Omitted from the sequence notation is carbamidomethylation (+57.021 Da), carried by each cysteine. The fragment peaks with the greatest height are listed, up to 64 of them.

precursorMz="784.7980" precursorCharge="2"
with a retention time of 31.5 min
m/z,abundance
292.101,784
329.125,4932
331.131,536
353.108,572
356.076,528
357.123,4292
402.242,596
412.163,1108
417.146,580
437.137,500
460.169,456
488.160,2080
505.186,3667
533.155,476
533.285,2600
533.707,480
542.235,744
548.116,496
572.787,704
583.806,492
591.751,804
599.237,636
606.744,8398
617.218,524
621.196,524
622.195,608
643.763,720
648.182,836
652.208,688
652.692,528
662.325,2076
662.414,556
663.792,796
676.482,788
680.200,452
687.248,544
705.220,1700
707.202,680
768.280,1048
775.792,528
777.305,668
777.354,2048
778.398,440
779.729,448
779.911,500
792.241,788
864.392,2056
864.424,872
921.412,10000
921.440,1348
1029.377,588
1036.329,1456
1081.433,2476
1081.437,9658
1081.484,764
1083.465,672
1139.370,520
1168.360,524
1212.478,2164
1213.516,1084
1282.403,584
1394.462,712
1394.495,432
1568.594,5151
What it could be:
* Y[+79.9663]IMCGSDEMNIR: 0.99
PTMs: phosphorylation on Y1; Calculated monoisotopic mass: 1567.5870 Da; Mass error: -3.6 ppm; Intensity explained: 65%; Protein's organism: Homo sapiens; Order taken from the database: Y1-I2, N10-I11
Assignments: 329.125 a2; 357.123 b2; 402.242 y3; 460.169 a3; 488.160 b3; 533.285 y4; 606.744 y10(2+); 648.182 b4; 662.325 y5; 705.220 b5; 775.792 prec-H2O(2+); 777.354 y6; 792.241 b6; 864.392 y7; 921.412 y8; 1036.329 b8; 1081.437 y9; 1212.478 y10; 1394.495 b11; 1568.594 prec

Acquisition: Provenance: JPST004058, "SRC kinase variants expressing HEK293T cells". This sample is of Homo sapiens origin. Sample details: strain: HEK293T; material: cell lysate; extract: TiO2 phosphopeptide enrichment. Cleaved with trypsin.